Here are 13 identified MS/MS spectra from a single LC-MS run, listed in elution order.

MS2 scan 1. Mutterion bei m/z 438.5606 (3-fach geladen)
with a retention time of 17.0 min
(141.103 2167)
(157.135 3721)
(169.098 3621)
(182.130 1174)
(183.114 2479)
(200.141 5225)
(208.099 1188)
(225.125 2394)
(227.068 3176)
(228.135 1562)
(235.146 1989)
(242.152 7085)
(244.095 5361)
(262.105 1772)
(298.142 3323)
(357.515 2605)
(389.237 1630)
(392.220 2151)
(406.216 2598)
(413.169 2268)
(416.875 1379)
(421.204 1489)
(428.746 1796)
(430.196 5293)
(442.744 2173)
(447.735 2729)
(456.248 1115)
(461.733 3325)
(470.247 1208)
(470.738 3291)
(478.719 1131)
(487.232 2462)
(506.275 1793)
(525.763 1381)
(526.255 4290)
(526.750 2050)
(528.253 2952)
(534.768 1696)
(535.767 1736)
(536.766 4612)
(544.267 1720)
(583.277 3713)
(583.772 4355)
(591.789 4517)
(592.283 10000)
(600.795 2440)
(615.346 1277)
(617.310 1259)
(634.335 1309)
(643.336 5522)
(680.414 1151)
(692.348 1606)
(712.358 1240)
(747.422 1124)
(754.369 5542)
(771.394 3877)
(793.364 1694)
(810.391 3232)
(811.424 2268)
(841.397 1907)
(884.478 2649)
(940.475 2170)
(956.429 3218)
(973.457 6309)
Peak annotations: 141.103 (int(PA-CO)), 169.098 (int(PA)), 200.141 (int(QV-CO)), 225.125 (b2-NH3), 228.135 (int(QV)), 242.152 (b2), 244.095 (y2-H2O), 262.105 (y2), 298.142 (int(PAE)), 413.169 (y4-NH3), 430.196 (y4), 442.744 (b7^2), 478.719 (y8-NH3^2), 487.232 (y8^2), 506.275 (int(VYSR)), 528.253 (y9-NH3^2), 536.766 (y9^2), 544.267 (int(YSRH)), 591.789 (y10-H2O^2), 592.283 (y10-NH3^2), 600.795 (y10^2), 747.422 (b6), 793.364 (y7-NH3), 810.391 (y7), 884.478 (b7), 956.429 (y8-NH3), 973.457 (y8)
Interpretation: IQVYSRHPAEN [99%]
Mods: none
Formula: C57H88N18O18

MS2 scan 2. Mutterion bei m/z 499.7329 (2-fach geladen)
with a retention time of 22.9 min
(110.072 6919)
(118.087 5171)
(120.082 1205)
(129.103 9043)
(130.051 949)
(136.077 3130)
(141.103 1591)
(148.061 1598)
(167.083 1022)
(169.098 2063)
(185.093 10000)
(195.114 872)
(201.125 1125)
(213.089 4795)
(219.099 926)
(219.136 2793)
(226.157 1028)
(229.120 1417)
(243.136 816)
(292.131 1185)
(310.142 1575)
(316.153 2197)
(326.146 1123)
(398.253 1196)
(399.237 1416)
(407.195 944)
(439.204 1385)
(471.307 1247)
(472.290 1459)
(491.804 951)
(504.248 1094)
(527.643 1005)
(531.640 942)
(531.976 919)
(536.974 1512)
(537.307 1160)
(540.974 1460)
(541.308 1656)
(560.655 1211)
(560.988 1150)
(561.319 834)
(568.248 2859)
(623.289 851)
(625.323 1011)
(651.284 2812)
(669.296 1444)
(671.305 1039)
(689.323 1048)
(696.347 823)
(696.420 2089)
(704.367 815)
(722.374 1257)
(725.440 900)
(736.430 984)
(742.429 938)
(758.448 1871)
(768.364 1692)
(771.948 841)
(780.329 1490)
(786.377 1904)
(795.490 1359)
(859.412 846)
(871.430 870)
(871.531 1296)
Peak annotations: 118.087 (y1), 185.093 (a2), 201.125 (y2-H2O), 213.089 (b2), 219.136 (y2), 292.131 (b3-H2O), 310.142 (b3), 407.195 (b4), 439.204 (int(PPPM(ox))), 504.248 (b5), 568.248 (int(PPPM(ox)E)), 623.289 (a6), 625.323 (y6-CH4SO), 651.284 (b6), 669.296 (int(PPPM(ox)ET)), 671.305 (y6-H2O), 689.323 (y6), 722.374 (y7-CH4SO), 768.364 (y7-H2O), 780.329 (b7), 786.377 (y7)
Interpretation: DPPPPM(ox)ETV [99%]
Mods: oxidation on M6
Formula: C43H67N9O16S

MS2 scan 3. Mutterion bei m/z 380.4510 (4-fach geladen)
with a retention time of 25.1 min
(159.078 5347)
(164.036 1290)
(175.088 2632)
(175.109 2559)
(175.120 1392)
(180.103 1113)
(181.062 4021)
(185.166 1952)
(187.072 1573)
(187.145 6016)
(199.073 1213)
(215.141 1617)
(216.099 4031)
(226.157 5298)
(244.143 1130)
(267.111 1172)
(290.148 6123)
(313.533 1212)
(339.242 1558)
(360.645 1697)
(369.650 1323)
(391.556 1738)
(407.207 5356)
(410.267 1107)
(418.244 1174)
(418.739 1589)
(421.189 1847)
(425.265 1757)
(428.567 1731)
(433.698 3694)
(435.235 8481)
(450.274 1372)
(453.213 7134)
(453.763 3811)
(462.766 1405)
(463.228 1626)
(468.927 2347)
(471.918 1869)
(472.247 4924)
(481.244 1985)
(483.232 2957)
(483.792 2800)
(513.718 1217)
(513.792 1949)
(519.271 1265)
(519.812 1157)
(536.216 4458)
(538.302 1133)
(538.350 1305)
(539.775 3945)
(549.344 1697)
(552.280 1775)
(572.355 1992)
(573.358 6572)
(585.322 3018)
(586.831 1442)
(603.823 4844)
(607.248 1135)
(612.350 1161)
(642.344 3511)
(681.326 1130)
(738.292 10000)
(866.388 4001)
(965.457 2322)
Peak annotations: 199.073 (b2-NH3), 216.099 (b2), 339.242 (int(PKI)), 360.645 (y5-H2O^2), 369.650 (y5^2), 421.189 (y3), 433.698 (y6^2), 435.235 (y10^3), 483.232 (y7^2), 536.216 (y4), 539.775 (y8^2), 603.823 (y9^2), 738.292 (y5), 866.388 (y6), 965.457 (y7)
Interpretation: SQPKIVKW(ox)DRDM [98%]
Mods: oxidation on W8
Formula: C66H107N19O20S

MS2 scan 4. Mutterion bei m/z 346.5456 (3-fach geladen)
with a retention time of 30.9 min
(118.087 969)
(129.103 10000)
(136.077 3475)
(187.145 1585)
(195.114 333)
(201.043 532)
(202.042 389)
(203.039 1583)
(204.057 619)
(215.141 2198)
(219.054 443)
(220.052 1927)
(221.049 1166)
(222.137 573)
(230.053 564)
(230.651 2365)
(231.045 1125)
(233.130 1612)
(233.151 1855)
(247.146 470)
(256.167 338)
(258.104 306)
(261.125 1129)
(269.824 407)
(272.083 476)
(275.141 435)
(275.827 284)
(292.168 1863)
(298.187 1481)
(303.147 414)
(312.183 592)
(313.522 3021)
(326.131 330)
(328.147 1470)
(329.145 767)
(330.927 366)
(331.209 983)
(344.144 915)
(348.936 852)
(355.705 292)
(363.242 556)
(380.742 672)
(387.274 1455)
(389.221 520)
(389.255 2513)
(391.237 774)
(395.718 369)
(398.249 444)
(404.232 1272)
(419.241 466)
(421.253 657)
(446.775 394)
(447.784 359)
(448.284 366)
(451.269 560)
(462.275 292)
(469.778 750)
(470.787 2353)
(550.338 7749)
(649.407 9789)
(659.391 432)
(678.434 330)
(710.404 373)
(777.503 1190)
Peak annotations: 118.087 (y1), 136.077 (imm Y), 195.114 (b3^2), 233.130 (a2), 261.125 (b2), 292.168 (int(YK)), 380.742 (y6-NH3^2), 387.274 (y3), 389.221 (b3), 389.255 (y6^2), 391.237 (int(YKV)), 395.718 (b6-NH3^2), 404.232 (b6^2), 419.241 (int(VYR)), 462.275 (y7-NH3^2), 470.787 (y7^2), 550.338 (y4), 649.407 (y5), 777.503 (y6)
Interpretation: PYKVYRIV [99%]
Mods: none
Formula: C51H80N12O11

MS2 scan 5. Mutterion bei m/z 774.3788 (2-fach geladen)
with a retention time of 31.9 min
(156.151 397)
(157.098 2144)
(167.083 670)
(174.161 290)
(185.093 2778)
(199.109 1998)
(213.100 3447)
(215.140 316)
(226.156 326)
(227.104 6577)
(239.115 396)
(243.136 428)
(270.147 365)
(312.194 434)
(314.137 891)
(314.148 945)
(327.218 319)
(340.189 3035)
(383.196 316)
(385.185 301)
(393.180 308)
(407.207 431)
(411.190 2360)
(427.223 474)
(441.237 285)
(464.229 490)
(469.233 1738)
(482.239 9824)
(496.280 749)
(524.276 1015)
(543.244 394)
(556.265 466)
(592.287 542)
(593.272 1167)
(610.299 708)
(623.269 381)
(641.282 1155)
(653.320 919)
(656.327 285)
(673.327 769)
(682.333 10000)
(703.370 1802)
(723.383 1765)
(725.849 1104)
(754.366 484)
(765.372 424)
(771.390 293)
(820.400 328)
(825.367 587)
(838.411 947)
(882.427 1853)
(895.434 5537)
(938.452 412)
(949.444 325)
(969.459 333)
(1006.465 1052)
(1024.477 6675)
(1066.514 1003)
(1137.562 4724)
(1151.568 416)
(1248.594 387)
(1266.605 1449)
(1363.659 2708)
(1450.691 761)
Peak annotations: 157.098 (a2), 167.083 (b2-H2O), 185.093 (b2), 199.109 (int(PE-CO)), 213.100 (y2), 215.140 (int(EI-CO)), 227.104 (int(PE)), 239.115 (int(TH)), 243.136 (int(EI)), 270.147 (int(PAT)), 314.137 (int(SPE)), 314.148 (y3), 340.189 (int(PEI)), 383.196 (a4), 385.185 (y4), 393.180 (b4-H2O), 407.207 (int(PATH)), 411.190 (b4), 427.223 (int(SPEI)), 464.229 (y5-H2O), 469.233 (int(PEIE)), 482.239 (y5), 496.280 (a5), 524.276 (b5), 592.287 (y6-H2O), 593.272 (y6-NH3), 610.299 (y6), 641.282 (int(PEIEGD)), 653.320 (b6), 673.327 (y13-H2O^2), 682.333 (y13^2), 723.383 (y7), 725.849 (y14^2), 765.372 (parent-H2O^2), 820.400 (y8-H2O), 825.367 (b8), 838.411 (y8), 895.434 (y9), 938.452 (b9), 1006.465 (y10-H2O), 1024.477 (y10), 1066.514 (b10), 1137.562 (y11), 1248.594 (y12-H2O), 1266.605 (y12), 1363.659 (y13), 1450.691 (y14)
Interpretation: PSPEIEGDLQPATHG [99%]
Mods: none
Formula: C66H102N18O25

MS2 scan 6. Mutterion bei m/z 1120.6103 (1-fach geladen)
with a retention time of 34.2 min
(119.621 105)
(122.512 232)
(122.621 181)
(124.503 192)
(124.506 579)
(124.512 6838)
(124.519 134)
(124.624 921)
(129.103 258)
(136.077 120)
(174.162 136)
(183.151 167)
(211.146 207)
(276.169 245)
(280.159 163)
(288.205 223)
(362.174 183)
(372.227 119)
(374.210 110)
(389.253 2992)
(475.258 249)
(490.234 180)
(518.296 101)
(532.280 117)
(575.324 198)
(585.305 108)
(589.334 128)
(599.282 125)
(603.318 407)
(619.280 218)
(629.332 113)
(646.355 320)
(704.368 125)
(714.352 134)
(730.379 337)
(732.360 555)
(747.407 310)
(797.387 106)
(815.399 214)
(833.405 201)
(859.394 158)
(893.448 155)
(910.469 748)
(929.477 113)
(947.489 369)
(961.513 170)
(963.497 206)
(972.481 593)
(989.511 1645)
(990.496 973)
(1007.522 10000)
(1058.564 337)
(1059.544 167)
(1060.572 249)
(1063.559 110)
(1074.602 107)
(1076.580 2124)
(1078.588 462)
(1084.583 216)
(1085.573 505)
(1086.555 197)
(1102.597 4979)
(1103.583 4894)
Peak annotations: 136.077 (imm Y), 183.151 (a2), 211.146 (b2), 288.205 (y2), 362.174 (int(PYT)), 374.210 (b3), 389.253 (y3), 475.258 (b4), 490.234 (int(PYTGA)), 518.296 (y4), 532.280 (b5), 575.324 (a6), 585.305 (b6-H2O), 589.334 (y5), 603.318 (b6), 619.280 (int(PYTGAE)), 629.332 (y6-NH3), 646.355 (y6), 704.368 (a7), 714.352 (b7-H2O), 730.379 (y7-NH3), 732.360 (b7), 747.407 (y7), 815.399 (b8-H2O), 833.405 (b8), 893.448 (y8-NH3), 910.469 (y8), 961.513 (a9), 972.481 (b9-NH3), 989.511 (b9), 990.496 (y9-NH3), 1007.522 (y9), 1102.597 (parent-H2O), 1103.583 (parent-NH3)
Interpretation: LPYTGAETRI [99%]
Mods: none
Formula: C50H81N13O16

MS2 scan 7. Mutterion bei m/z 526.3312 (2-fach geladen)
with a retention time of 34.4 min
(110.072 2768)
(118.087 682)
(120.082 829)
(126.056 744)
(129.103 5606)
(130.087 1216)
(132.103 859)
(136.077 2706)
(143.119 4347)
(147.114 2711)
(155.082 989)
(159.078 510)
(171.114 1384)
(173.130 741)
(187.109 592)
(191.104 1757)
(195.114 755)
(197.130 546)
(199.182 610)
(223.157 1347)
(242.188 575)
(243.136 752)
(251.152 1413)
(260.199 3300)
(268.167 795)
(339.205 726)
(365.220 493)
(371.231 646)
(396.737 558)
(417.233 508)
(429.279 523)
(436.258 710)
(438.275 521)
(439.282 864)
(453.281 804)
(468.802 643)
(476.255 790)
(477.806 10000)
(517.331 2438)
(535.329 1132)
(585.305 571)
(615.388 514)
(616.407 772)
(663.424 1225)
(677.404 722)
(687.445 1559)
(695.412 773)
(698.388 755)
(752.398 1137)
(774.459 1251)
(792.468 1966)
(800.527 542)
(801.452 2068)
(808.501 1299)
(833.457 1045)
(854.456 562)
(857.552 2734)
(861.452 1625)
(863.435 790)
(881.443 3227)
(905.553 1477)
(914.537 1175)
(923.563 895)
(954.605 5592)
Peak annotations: 129.103 (y1-H2O), 130.087 (y1-NH3), 143.119 (int(GL-CO)), 147.114 (y1), 155.082 (int(PG)), 171.114 (int(GL)), 195.114 (b2), 242.188 (y2-H2O), 243.136 (int(EL)), 260.199 (y2), 268.167 (int(PGL)), 339.205 (int(PGLA)), 365.220 (b4), 371.231 (y3-H2O), 396.737 (b8^2), 429.279 (y8^2), 436.258 (b5), 438.275 (int(PGLAV)), 453.281 (b9^2), 468.802 (y9-H2O^2), 477.806 (y9^2), 535.329 (b6), 616.407 (y5), 663.424 (b7), 687.445 (y6), 774.459 (b8-H2O), 792.468 (b8), 800.527 (y7), 857.552 (y8), 905.553 (b9), 954.605 (y9)
Interpretation: PPGLAVKELK [99%]
Mods: none
Formula: C49H86N12O13

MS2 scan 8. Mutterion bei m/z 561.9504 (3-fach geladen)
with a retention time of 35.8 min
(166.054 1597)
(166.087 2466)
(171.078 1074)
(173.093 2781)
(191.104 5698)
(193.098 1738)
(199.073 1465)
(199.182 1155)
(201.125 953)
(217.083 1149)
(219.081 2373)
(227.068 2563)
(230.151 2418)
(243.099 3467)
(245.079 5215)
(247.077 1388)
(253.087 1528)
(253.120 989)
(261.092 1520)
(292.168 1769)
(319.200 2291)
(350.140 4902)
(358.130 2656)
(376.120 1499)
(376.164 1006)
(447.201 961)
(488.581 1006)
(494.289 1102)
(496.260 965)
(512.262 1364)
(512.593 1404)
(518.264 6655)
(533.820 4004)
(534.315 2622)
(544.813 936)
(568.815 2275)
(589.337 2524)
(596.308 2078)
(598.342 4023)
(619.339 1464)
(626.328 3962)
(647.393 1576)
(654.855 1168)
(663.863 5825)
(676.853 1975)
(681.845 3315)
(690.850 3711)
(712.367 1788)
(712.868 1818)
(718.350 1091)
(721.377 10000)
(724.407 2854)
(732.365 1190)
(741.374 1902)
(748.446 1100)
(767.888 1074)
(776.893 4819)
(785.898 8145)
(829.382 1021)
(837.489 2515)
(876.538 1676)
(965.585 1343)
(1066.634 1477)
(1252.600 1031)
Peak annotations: 173.093 (y2-H2O), 191.104 (y2), 217.083 (int(ED-CO)), 219.081 (int(DM-CO)), 227.068 (int(ED-H2O)), 230.151 (int(TK)), 243.099 (b2), 245.079 (int(ED)), 247.077 (int(DM)), 261.092 (int(ME)), 292.168 (int(YK)), 319.200 (y3), 358.130 (b3), 376.120 (int(EDM)), 533.820 (y9^2), 589.337 (y10-H2O^2), 596.308 (y5), 598.342 (y10^2), 654.855 (y11-H2O^2), 663.863 (y11^2), 712.367 (y12-H2O^2), 712.868 (y12-NH3^2), 721.377 (y12^2), 724.407 (y6), 776.893 (y13-H2O^2), 785.898 (y13^2), 837.489 (y7), 965.585 (y8), 1066.634 (y9)
Interpretation: (ac)-AEDMETKIKNYKTA [99%]
Mods: acetylation on the N-terminus
Formula: C72H118N18O26S

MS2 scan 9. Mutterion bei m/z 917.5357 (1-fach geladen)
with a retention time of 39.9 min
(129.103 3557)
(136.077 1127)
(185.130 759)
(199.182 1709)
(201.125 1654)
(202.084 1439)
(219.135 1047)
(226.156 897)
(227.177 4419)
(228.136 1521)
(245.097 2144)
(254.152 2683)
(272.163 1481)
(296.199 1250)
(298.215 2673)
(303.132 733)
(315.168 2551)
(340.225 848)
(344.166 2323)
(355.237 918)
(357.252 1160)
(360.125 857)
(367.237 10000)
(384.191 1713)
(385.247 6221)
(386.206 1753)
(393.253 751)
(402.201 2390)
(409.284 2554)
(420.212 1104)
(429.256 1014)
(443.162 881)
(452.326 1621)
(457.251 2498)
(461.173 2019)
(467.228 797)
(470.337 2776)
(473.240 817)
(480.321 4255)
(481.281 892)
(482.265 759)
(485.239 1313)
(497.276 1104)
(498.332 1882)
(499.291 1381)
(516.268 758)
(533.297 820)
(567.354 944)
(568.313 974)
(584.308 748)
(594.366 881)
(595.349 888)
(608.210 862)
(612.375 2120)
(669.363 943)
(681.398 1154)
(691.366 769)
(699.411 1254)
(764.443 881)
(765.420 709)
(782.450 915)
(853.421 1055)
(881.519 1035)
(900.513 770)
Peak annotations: 185.130 (int(LA)), 199.182 (a2), 201.125 (y2-H2O), 202.084 (int(NS)), 219.135 (y2), 227.177 (b2), 228.136 (int(IN)), 254.152 (int(LAS-H2O)), 272.163 (int(LAS)), 298.215 (b3), 303.132 (int(NST)), 315.168 (int(SIN)), 357.252 (a4), 367.237 (b4-H2O), 385.247 (b4), 386.206 (int(ASIN)), 402.201 (y4-H2O), 420.212 (y4), 470.337 (a5), 480.321 (b5-H2O), 498.332 (b5), 516.268 (y5-NH3), 533.297 (y5), 594.366 (b6-H2O), 595.349 (b6-NH3), 612.375 (b6), 681.398 (b7-H2O), 691.366 (y7), 699.411 (b7), 782.450 (b8-H2O), 900.513 (parent-NH3)
Interpretation: LLASINSTV [99%]
Mods: none
Formula: C40H72N10O14

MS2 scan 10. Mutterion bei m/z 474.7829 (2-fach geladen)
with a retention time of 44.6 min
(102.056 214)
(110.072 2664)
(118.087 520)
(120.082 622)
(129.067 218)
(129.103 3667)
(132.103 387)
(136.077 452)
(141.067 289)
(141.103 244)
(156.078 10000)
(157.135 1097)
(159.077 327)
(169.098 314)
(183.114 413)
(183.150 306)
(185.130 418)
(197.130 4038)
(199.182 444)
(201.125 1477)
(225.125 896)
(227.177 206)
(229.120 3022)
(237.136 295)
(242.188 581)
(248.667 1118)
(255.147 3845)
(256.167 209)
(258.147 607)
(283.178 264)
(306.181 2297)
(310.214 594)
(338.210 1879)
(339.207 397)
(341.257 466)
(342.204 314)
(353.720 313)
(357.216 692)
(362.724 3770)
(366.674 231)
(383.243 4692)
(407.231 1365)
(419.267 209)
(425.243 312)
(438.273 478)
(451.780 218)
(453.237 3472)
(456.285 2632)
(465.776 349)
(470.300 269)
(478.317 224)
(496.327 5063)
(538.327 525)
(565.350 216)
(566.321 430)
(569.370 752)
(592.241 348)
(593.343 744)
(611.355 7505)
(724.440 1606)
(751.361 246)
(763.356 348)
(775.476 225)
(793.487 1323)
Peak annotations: 110.072 (imm H), 156.078 (y1), 197.130 (a2), 199.182 (int(LL-CO)), 201.125 (int(LD-CO)), 225.125 (b2), 227.177 (int(LL)), 229.120 (int(LD)), 237.136 (y2-H2O), 242.188 (int(IK)), 248.667 (y4^2), 255.147 (y2), 306.181 (y5^2), 310.214 (a3), 338.210 (b3), 341.257 (int(IKV)), 342.204 (int(LLD)), 353.720 (y6-H2O^2), 357.216 (int(DIK)), 362.724 (y6^2), 383.243 (y3), 419.267 (y7^2), 425.243 (a4), 453.237 (b4), 456.285 (int(DIKV)), 465.776 (parent-H2O^2), 470.300 (int(LDIK)), 478.317 (y4-H2O), 496.327 (y4), 538.327 (a5), 566.321 (b5), 593.343 (y5-H2O), 611.355 (y5), 724.440 (y6), 775.476 (b7-H2O), 793.487 (b7)
Interpretation: (pyro)-QLLDIKVH [99%]
Mods: cyclisation to pyroglutamate on the N-terminus
Formula: C44H73N11O12

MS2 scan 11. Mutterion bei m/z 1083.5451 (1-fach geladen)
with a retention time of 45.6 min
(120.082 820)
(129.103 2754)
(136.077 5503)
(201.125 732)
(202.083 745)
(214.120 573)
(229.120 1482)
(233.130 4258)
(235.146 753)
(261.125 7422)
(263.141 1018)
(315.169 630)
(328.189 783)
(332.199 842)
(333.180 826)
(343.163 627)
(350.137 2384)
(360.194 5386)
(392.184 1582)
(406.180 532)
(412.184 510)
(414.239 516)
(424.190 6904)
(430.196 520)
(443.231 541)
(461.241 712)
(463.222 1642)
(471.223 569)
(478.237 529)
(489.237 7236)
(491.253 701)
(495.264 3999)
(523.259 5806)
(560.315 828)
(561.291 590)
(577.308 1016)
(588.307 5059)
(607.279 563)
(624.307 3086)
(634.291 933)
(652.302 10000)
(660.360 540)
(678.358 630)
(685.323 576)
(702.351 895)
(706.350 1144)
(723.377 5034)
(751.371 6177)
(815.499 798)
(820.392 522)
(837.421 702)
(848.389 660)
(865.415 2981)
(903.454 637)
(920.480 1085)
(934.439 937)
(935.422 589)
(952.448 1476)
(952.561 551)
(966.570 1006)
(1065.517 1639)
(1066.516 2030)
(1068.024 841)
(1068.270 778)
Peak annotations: 136.077 (imm Y), 201.125 (y2-H2O), 202.083 (int(NS)), 214.120 (int(VN)), 229.120 (int(VE)), 233.130 (a2), 235.146 (int(YV-CO)), 261.125 (b2), 263.141 (int(YV)), 315.169 (y3-H2O), 328.189 (int(VEV)), 333.180 (y3), 343.163 (int(EVN)), 360.194 (int(PYV)), 392.184 (int(YVE)), 414.239 (y4-H2O), 424.190 (b3), 430.196 (int(EVNS)), 489.237 (int(PYVE)), 491.253 (int(YVEV)), 495.264 (a4), 523.259 (b4), 561.291 (y5), 588.307 (int(PYVEV)), 624.307 (a5), 634.291 (b5-H2O), 652.302 (b5), 660.360 (y6), 702.351 (int(PYVEVN)), 723.377 (a6), 751.371 (b6), 837.421 (a7), 848.389 (b7-NH3), 865.415 (b7), 903.454 (y8-NH3), 920.480 (y8), 934.439 (b8-H2O), 935.422 (b8-NH3), 952.448 (b8), 1066.516 (parent-NH3)
Interpretation: YPYVEVNSI [99%]
Mods: none
Formula: C51H74N10O16

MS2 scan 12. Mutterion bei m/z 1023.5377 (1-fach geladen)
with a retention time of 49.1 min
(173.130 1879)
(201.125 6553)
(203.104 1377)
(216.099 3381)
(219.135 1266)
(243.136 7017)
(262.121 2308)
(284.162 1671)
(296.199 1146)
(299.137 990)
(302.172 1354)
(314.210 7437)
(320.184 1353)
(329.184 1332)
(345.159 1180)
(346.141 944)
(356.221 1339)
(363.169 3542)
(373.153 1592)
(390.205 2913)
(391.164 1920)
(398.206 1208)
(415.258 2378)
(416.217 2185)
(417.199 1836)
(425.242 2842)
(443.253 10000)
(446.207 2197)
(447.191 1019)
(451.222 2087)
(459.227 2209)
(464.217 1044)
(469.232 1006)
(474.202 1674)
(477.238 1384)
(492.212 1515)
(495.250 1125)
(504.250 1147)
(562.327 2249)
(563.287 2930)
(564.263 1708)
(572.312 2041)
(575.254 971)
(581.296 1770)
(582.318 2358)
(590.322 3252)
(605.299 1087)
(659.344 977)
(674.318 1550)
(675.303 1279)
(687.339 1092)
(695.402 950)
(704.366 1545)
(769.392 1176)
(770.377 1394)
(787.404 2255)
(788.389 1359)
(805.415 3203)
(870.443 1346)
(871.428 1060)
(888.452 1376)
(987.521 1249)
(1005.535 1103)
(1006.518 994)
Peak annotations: 173.130 (a2), 201.125 (b2), 203.104 (int(TT)), 216.099 (int(NT)), 219.135 (y2), 243.136 (int(LE)), 262.121 (int(FN)), 302.172 (y3-H2O), 314.210 (b3), 320.184 (y3), 345.159 (int(FNT-H2O)), 356.221 (int(LLE)), 363.169 (int(FNT)), 373.153 (int(EFN-H2O)), 390.205 (int(LEF)), 391.164 (int(EFN)), 415.258 (a4), 416.217 (y4-H2O), 417.199 (y4-NH3), 425.242 (b4-H2O), 443.253 (b4), 464.217 (int(FNTT)), 492.212 (int(EFNT)), 504.250 (int(LEFN)), 562.327 (a5), 563.287 (y5-H2O), 572.312 (b5-H2O), 581.296 (y5), 590.322 (b5), 687.339 (b6-NH3), 704.366 (b6), 787.404 (b7-H2O), 788.389 (b7-NH3), 805.415 (b7), 888.452 (b8-H2O), 1005.535 (parent-H2O), 1006.518 (parent-NH3)
Interpretation: SLLEFNTTV [99%]
Mods: none
Formula: C46H74N10O16

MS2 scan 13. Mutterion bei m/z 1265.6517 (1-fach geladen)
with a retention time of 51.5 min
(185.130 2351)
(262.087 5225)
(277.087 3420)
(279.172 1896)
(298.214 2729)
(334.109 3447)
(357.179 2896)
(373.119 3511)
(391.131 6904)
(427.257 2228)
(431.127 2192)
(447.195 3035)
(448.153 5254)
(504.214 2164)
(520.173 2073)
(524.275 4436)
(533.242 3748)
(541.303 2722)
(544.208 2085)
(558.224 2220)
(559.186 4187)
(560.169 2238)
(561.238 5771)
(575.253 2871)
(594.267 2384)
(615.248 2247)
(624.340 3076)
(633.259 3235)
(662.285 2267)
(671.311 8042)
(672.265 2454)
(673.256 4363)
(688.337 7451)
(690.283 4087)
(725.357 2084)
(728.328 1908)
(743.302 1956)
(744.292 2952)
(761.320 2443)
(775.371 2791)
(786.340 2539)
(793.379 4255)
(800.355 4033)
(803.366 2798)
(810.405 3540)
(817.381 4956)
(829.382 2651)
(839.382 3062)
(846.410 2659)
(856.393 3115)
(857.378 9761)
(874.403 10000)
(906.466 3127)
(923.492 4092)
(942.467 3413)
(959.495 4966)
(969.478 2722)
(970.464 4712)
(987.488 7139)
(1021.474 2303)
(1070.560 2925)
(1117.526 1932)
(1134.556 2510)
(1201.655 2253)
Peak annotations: 185.130 (b2), 279.172 (y2), 298.214 (b3), 334.109 (int(M(ox)EG)), 357.179 (int(LEN)), 373.119 (int(ENM(ox)-H2O)), 391.131 (int(ENM(ox))), 427.257 (b4), 447.195 (int(M(ox)EGL)), 448.153 (int(NM(ox)EG)), 504.214 (int(LENM(ox))), 520.173 (int(ENM(ox)E)), 524.275 (b5-NH3), 541.303 (b5), 624.340 (b6-CH4SO), 671.311 (b6-NH3), 688.337 (b6), 725.357 (y6), 800.355 (b7-NH3), 810.405 (b8-CH4SO), 817.381 (b7), 846.410 (a8), 856.393 (b8-H2O), 857.378 (b8-NH3), 874.403 (b8), 923.492 (b9-CH4SO), 959.495 (a9), 969.478 (b9-H2O), 970.464 (b9-NH3), 987.488 (b9), 1070.560 (b10-CH4SO), 1117.526 (b10-NH3), 1134.556 (b10), 1201.655 (parent-CH4SO)
Interpretation: ALLENM(ox)EGLFL [99%]
Mods: oxidation on M6
Formula: C57H92N12O18S

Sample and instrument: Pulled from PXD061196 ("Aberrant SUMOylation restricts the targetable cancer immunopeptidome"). The sample derives from Homo sapiens. Sample conditions: strain: Karpas-1106P; material: cells (cell line); health: primary mediastinal large B-cell lymphoma; extract: HLA class-I bound peptides (W6/32 immunopurification). The analysis was done without digesting the sample with a protease. MS instrument: Q Exactive | fragmentation: HCD.